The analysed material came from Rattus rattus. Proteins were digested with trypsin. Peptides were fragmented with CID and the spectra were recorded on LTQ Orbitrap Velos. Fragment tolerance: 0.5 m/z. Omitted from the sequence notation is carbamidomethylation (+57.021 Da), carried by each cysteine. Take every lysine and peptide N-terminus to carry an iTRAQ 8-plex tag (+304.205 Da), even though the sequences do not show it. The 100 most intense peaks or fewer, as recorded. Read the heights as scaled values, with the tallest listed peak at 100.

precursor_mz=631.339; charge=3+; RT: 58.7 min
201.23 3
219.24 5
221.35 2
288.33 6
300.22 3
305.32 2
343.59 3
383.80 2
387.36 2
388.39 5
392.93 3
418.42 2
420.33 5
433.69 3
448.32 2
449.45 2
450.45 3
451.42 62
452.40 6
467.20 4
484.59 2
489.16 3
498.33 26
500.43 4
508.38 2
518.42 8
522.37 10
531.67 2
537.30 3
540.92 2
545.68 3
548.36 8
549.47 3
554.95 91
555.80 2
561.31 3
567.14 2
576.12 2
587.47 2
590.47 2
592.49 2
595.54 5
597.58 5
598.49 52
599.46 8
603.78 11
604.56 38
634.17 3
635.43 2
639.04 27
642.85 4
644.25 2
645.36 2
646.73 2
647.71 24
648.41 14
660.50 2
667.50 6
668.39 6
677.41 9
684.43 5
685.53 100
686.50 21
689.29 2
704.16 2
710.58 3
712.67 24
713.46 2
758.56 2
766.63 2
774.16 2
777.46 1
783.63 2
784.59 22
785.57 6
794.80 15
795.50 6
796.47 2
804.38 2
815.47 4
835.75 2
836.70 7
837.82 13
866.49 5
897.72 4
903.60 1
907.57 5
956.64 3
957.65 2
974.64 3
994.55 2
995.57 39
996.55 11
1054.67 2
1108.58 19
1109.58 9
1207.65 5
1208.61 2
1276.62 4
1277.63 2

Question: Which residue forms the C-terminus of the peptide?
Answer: Lysine, written K.

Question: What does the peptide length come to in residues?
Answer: Residues: 12.

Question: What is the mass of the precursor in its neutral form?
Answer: Multiplying (m/z − 1.00728) by 3 gives a neutral mass of 1890.995 Da.

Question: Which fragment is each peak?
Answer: 420.33: b1+, 451.42: y1+, 452.40: y1+ isotope, 498.33: b7++, 548.36: b3+, 554.95: b8++, 598.49: y2+, 599.46: y2+ isotope, 604.56: b9++, 635.43: b4+, 639.04: b10-H2O++, 647.71: b10++, 667.50: y3-H2O+, 685.53: y3+, 686.50: y3+ isotope, 712.67: b11-H2O++, 766.63: y4-H2O+, 784.59: y4+, 785.57: y4+ isotope, 795.50: b5+, 796.47: b5+ isotope, 866.49: b6+, 897.72: y5+, 995.57: b7+, 996.55: b7+ isotope, 1108.58: b8+, 1109.58: b8+ isotope, 1207.65: b9+, 1208.61: b9+ isotope

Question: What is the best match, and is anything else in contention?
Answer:
* DGASCAELVSFK, probability 99%

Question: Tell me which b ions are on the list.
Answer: b1, b3, b4, b5, b6, b7, b8, b9 and b10.